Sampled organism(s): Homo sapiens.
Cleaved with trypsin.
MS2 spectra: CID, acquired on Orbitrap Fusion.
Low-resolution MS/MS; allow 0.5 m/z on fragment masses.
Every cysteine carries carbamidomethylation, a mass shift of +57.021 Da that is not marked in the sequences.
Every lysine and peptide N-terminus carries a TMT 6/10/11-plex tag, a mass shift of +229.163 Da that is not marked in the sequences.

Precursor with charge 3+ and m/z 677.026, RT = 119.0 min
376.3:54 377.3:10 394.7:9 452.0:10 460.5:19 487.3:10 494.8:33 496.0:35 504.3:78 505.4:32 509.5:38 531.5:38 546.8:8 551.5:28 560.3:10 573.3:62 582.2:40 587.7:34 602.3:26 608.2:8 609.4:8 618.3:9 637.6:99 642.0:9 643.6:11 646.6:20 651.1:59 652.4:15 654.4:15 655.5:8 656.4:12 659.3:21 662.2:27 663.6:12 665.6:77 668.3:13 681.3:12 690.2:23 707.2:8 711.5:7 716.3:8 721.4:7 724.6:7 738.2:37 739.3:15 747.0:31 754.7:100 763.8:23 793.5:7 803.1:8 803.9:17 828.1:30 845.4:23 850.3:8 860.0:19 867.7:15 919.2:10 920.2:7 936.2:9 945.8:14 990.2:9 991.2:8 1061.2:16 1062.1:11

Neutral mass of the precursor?
The calculation (m/z − 1.00728) × 3 returns 2028.056 Da.

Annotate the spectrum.
y1 +K	376.3
y2 +Q	504.3
y3 +F	651.1
y4 +S	738.2
b7++	496.0
b8++ +A	531.5
b9++ +T	582.2
b10++ +E	646.6
y4-NH3	721.4
y5-NH3	850.3
y1 M+1	377.3
y2 M+1	505.4
y4 M+1	739.3

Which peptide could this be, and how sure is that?
ELGNFEAATESFQK, probability 0.99

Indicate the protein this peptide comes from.
Tetratricopeptide repeat protein 13 (TTC13, Q8NBP0), residues 329 to 342.

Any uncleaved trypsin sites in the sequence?
Count: 0.

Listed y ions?
y1, y2, y3 and y4.